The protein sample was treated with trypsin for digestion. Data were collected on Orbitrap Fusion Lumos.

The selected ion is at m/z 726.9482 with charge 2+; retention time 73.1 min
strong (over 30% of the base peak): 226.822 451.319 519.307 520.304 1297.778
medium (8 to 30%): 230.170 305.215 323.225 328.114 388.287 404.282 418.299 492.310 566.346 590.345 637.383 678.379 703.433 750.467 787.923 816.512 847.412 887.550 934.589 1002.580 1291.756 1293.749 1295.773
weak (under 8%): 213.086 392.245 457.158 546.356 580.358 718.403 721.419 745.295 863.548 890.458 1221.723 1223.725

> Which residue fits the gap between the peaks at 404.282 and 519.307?
Gap of 115.025 observed, consistent with residue mass 115.027 for asparagine (N) with deamidation.

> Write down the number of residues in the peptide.
Number of residues: 8.

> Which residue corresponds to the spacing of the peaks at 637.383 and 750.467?
The match is leucine or isoleucine (L/I): gap 113.084, residue mass 113.084.

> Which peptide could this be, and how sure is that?
[+304.2071]-VN[+0.9840]ALLADK[+304.2071]
Certainty: 99%

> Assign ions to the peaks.
m/z 305.215: tag ion
m/z 404.282: b1
m/z 451.319: y1
m/z 519.307: b2
m/z 566.346: y2
m/z 590.345: b3
m/z 637.383: y3
m/z 703.433: b4
m/z 750.467: y4
m/z 816.512: b5
m/z 863.548: y5
m/z 887.550: b6
m/z 934.589: y6
m/z 1002.580: b7

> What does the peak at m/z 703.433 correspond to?
The peak at m/z 703.433 is the ion b4, which here means the first 4 residues (VNAL), charge 1+.

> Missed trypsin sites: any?
The peptide contains none.

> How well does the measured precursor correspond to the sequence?
The m/z should be 726.9495 in theory, so the error is -1.8 ppm.

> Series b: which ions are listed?
b1, b2, b3, b4, b5, b6 and b7.